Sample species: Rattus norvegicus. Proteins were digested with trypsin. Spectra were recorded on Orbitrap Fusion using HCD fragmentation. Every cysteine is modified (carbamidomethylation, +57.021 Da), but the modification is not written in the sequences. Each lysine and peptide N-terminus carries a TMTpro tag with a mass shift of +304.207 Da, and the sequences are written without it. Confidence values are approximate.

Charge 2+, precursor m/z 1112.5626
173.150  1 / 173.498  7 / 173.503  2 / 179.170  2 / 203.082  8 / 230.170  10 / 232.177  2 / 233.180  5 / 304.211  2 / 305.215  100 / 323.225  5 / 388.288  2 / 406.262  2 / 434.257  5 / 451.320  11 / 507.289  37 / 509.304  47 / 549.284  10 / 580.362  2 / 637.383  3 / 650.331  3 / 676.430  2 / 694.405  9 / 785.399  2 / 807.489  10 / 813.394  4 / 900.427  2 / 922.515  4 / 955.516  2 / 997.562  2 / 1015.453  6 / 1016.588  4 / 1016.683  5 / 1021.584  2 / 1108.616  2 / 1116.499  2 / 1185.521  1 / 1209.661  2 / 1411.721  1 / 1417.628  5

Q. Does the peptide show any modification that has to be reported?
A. Nope.

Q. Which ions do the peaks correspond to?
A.
| m/z | ion |
|---|---|
| 305.215 | whole tag |
| 406.262 | a1 |
| 434.257 | b1 |
| 451.320 | y1 |
| 549.284 | b2 |
| 580.362 | y2 |
| 637.383 | y3 |
| 650.331 | b3 |
| 694.405 | y4 |
| 785.399 | a4 |
| 807.489 | y5 |
| 813.394 | b4 |
| 900.427 | b5 |
| 922.515 | y6 |
| 1015.453 | b6 |
| 1021.584 | y7 |
| 1108.616 | y8 |
| 1116.499 | b7 |
| 1185.521 | b8-H2O |
| 1209.661 | y9 |
| 1411.721 | y11 |
| 1417.628 | b10 |

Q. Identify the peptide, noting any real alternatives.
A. {"EDTYSDTSVDLGGEK": "very high"}

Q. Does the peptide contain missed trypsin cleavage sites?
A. Zero missed sites.

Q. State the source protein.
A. Nuclear pore complex protein Nup133 (Nup133, D3Z8B2), residues 192 to 206 (shared; other genes: 1).

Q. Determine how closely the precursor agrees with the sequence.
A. A theoretical m/z of 1112.5593 puts the error at +3.0 ppm.